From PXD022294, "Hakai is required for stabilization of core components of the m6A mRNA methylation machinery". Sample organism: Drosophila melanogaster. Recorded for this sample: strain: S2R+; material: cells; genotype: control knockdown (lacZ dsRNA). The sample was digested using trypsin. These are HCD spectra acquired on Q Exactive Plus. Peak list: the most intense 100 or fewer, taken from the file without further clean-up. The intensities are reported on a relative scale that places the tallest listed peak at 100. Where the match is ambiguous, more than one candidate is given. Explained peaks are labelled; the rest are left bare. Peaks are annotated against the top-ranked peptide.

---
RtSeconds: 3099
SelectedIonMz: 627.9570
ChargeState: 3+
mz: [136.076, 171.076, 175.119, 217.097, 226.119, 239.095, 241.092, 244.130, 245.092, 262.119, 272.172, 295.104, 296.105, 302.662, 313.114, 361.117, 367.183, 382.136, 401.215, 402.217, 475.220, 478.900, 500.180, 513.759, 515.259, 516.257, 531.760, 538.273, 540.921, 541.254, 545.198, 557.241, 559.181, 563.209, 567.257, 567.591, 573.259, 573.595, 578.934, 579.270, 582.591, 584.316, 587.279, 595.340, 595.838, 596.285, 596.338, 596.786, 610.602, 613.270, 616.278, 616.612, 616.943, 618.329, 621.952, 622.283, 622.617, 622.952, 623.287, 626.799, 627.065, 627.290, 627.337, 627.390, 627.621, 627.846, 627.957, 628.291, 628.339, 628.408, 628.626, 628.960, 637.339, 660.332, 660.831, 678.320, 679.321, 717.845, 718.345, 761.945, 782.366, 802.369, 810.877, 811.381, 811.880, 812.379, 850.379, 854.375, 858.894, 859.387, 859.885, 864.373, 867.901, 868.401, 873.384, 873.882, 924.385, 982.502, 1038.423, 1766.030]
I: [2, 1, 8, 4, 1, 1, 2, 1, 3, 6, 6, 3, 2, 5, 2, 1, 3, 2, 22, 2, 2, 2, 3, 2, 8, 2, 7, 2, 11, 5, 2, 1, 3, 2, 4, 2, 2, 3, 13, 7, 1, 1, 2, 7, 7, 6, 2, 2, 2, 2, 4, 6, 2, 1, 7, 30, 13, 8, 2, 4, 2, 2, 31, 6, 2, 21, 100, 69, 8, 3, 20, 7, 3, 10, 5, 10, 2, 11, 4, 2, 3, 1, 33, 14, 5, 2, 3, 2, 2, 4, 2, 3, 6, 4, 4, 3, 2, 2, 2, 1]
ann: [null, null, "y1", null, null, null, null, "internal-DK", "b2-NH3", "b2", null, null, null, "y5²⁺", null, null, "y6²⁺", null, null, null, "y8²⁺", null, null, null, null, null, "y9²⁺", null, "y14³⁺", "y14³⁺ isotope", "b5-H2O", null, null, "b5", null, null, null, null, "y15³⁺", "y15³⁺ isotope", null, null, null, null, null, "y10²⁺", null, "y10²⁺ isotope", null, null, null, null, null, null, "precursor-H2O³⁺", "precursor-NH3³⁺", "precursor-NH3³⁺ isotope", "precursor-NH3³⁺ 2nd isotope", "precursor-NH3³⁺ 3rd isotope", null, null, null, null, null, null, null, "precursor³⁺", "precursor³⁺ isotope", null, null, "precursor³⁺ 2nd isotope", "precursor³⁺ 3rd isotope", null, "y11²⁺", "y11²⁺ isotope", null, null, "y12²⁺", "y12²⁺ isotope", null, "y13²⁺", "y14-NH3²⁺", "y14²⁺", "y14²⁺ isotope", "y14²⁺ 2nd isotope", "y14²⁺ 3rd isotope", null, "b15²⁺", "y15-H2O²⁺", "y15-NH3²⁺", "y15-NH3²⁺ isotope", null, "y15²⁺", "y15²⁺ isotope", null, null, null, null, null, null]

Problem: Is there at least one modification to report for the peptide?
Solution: None to report.

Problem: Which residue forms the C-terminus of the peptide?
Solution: Arginine, R.

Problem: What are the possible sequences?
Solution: {"FNGEDKELSEESRGER": "99%"}